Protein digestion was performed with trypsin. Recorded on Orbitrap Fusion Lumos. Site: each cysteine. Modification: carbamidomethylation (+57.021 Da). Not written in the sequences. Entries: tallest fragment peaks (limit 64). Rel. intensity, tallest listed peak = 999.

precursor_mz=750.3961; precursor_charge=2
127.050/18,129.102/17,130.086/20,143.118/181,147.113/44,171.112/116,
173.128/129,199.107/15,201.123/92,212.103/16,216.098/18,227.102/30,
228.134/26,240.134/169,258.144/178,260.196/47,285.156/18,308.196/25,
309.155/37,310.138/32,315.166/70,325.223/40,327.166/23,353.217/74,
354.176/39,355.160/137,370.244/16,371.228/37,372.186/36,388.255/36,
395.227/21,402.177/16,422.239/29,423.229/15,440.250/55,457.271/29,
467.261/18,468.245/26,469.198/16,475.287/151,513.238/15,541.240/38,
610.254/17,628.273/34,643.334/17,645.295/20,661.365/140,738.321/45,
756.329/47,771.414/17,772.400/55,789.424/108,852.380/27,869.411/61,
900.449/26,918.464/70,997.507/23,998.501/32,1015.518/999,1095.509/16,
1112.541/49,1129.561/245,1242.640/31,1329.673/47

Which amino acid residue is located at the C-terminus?
Lysine, symbol K.

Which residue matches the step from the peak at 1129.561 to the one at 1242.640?
Here the gap is 113.079, a match for leucine or isoleucine (L/I) with its residue mass of 113.084.

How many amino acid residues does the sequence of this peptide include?
It has 13 residues.

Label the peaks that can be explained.
129.102 -> y1-H2O, 130.086 -> y1-NH3, 143.118 -> a2, 147.113 -> y1, 171.112 -> b2, 173.128 -> int IS-CO, 199.107 -> int PE-CO, 201.123 -> int IS, 212.103 -> int NP, 216.098 -> int SQ, 227.102 -> int PE, 228.134 -> int LN, 240.134 -> b3-H2O, 258.144 -> b3, 260.196 -> y2, 315.166 -> int SLN, 353.217 -> b4-H2O, 355.160 -> int PEQ, 370.244 -> y3-H2O, 371.228 -> b4, 388.255 -> y3, 402.177 -> int QWS, 457.271 -> y4-H2O, 467.261 -> b5-H2O, 468.245 -> b5-NH3, 475.287 -> y4, 541.240 -> int PEQW, 628.273 -> int PEQWS, 661.365 -> y5, 756.329 -> int PEQWSQ, 771.414 -> y6-H2O, 772.400 -> y6-NH3, 789.424 -> y6, 900.449 -> y7-H2O, 918.464 -> y7, 997.507 -> y8-H2O, 998.501 -> y8-NH3, 1015.518 -> y8, 1095.509 -> b10-NH3, 1112.541 -> b10, 1129.561 -> y9, 1242.640 -> y10, 1329.673 -> y11

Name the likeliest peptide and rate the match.
GISLNPEQWSQLK
Estimated probability: 99%
Lower-ranked matches: n/a

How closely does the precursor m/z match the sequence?
The calculated m/z comes out at 750.3963, for an error of -0.2 ppm.

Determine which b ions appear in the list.
b2, b3, b4 and b10.